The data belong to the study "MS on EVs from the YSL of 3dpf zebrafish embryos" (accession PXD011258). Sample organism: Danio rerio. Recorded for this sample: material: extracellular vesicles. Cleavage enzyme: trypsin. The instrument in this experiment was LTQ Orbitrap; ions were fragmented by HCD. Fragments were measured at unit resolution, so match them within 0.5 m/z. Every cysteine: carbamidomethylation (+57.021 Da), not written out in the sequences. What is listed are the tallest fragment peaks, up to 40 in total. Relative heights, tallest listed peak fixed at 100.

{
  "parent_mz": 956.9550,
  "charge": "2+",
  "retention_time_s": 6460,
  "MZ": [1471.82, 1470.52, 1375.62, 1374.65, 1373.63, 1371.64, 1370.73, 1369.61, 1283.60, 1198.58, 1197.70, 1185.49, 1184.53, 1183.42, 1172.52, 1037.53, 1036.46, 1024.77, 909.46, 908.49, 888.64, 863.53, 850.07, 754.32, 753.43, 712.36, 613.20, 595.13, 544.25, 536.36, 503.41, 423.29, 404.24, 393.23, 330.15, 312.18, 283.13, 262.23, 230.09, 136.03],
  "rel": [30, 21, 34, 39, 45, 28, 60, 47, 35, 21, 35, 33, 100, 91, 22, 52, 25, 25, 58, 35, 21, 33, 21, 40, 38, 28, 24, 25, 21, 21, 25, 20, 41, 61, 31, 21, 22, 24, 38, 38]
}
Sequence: [Acetyl]-EASLTSVFQGNAFDGTAR
Confidence: 30%
Neutral mass: 1911.895 Da
Peak annotations: 404.24 is y4 | 908.49 is y9 | 1036.46 is y10 | 1183.42 is y11 | 1369.61 is y13 | 1470.52 is y14 | 330.15 is b3 | 544.25 is b5 | 312.18 is b3-H2O | 613.20 is b6-H2O | 712.36 is b7-H2O